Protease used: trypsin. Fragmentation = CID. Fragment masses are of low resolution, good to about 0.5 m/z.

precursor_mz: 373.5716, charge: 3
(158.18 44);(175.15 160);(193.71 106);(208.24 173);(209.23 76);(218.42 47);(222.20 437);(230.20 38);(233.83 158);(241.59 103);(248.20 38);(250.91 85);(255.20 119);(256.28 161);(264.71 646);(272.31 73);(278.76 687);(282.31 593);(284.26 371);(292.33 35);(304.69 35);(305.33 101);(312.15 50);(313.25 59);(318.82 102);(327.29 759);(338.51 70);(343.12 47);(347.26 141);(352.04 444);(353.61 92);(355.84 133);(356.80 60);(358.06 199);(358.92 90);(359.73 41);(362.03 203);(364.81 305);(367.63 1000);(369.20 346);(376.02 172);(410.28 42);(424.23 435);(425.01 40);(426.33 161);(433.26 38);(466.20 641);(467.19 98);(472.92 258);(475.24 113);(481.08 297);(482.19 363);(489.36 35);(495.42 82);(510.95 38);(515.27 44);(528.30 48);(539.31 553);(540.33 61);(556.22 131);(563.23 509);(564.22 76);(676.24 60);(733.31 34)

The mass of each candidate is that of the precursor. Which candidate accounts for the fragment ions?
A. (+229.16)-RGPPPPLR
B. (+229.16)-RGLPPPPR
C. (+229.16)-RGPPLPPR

Option B. Matches (b and y ions) = 12 for A, 19 for B and 16 for C.

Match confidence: very strong
Assigned peaks:
175.15: y1
193.71: b1 2+
222.20: b2 2+
233.83: y4 2+
255.20: y2-NH3
272.31: y2
278.76: b3 2+
282.31: y5 2+
327.29: b4 2+
369.20: y3
376.02: b5 2+
424.23: b6 2+
466.20: y4
467.19: y4 isotope
472.92: b7 2+
528.30: a3
556.22: b3
563.23: y5
564.22: y5 isotope
676.24: y6
733.31: y7